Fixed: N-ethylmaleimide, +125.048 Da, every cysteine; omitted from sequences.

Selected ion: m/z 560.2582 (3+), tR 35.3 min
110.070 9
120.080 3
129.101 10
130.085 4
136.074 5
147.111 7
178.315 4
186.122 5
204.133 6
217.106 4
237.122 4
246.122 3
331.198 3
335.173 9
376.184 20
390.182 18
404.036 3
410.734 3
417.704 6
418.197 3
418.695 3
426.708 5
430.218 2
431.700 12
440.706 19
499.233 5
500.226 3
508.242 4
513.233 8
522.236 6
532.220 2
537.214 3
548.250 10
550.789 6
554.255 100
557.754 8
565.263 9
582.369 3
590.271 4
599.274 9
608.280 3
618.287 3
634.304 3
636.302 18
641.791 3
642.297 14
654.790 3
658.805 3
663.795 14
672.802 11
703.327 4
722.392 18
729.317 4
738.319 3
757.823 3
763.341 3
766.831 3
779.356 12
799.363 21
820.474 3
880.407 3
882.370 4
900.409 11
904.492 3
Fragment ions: imm. H (110.070); y1-H2O (129.101); y1-NH3 (130.085); imm. Y (136.074); y1 (147.111); y2-H2O (186.122); y2 (204.133); a2 (246.122); y3 (335.173); b6 2+ (390.182); b3 (430.218); b7-H2O 2+ (431.700); b7 2+ (440.706); b8-H2O 2+ (513.233); b8 2+ (522.236); precursor-H2O 3+ (554.255); b9 2+ (557.754); y5 (565.263); b10-H2O 2+ (599.274); b10 2+ (608.280); y6-H2O (618.287); y6 (636.302); b5 (642.297); b11-H2O 2+ (663.795); b11 2+ (672.802); y12 2+ (703.327); b12-H2O 2+ (729.317); b12 2+ (738.319); b13-H2O 2+ (757.823); b13 2+ (766.831); b6 (779.356); y7 (799.363); b7 (880.407); y8 (900.409)
Candidate: SWRPDHTYATEMGK
Posterior probability: 99%
Close rivals: -
Formula: C73H107N21O23S
Precursor error: -2.5 ppm
Matched intensity: 72%
Peptide ends: one end was not made by the enzyme
Residues whose order the peaks leave open: S1-W2, P4-D5

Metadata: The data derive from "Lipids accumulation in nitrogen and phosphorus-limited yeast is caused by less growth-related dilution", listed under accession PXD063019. Species in the dataset: Yarrowia lipolytica and Rhodotorula toruloides. The sample: strain: IFO0880; material: cells; method: label-free data-dependent acquisition, Orbitrap Fusion Lumos. Proteolysis was carried out with trypsin. Fragmentation = HCD.